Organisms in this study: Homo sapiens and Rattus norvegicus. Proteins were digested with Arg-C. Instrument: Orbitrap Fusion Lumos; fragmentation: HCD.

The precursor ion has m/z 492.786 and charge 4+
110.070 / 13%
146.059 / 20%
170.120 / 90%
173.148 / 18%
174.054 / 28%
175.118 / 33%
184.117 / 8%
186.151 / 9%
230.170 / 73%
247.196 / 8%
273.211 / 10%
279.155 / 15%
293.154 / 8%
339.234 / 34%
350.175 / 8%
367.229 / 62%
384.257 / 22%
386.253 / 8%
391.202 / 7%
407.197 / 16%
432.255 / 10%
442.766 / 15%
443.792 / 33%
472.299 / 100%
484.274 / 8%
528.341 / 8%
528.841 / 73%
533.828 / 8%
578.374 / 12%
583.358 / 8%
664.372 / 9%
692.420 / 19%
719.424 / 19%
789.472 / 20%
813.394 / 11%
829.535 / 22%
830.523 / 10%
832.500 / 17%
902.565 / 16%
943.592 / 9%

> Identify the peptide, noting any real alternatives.
[TMT6plex]-HW[Dioxidation]GGNVLGPK[TMT6plex]SVAR (fairly high)

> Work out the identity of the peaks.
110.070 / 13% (imm. H)
146.059 / 20% (n/a)
170.120 / 90% (n/a)
173.148 / 18% (n/a)
174.054 / 28% (n/a)
175.118 / 33% (y1)
184.117 / 8% (b1 2+)
186.151 / 9% (n/a)
230.170 / 73% (whole tag)
247.196 / 8% (n/a)
273.211 / 10% (n/a)
279.155 / 15% (n/a)
293.154 / 8% (b2 2+)
339.234 / 34% (a1)
350.175 / 8% (b4 2+)
367.229 / 62% (b1)
384.257 / 22% (n/a)
386.253 / 8% (y5-H2O 2+)
391.202 / 7% (n/a)
407.197 / 16% (b5 2+)
432.255 / 10% (y4)
442.766 / 15% (n/a)
443.792 / 33% (y6 2+)
472.299 / 100% (y7 2+)
484.274 / 8% (n/a)
528.341 / 8% (n/a)
528.841 / 73% (y8 2+)
533.828 / 8% (n/a)
578.374 / 12% (y9 2+)
583.358 / 8% (n/a)
664.372 / 9% (n/a)
692.420 / 19% (y12 2+)
719.424 / 19% (n/a)
789.472 / 20% (n/a)
813.394 / 11% (b5)
829.535 / 22% (n/a)
830.523 / 10% (n/a)
832.500 / 17% (n/a)
902.565 / 16% (n/a)
943.592 / 9% (y7)

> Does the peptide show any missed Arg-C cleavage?
Missed cleavages: none.

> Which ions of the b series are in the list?
b1, b2, b4 and b5.

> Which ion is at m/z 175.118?
The annotation at m/z 175.118 is y1, which stands for the last residue (R), charge 1+.